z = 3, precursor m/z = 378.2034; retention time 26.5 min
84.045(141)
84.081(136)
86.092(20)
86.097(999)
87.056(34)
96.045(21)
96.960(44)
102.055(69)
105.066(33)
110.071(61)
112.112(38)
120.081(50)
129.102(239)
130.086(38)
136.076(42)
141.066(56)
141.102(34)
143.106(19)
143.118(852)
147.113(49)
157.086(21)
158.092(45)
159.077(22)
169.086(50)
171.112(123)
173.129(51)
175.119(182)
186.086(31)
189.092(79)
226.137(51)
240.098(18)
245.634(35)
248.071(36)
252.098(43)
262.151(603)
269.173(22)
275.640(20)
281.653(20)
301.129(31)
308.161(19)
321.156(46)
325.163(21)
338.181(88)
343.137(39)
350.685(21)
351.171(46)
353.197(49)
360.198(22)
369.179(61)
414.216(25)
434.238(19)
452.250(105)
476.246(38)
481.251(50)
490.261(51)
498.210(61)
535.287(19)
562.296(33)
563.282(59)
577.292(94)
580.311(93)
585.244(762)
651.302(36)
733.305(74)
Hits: no reliable match
Precursor neutral mass: 1131.588 Da

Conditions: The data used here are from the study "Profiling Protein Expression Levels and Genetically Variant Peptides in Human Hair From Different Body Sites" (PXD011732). Organism of origin: Homo sapiens. The proteins had been digested by trypsin. The mass spectrometer used was Q Exactive, with HCD as the fragmentation method.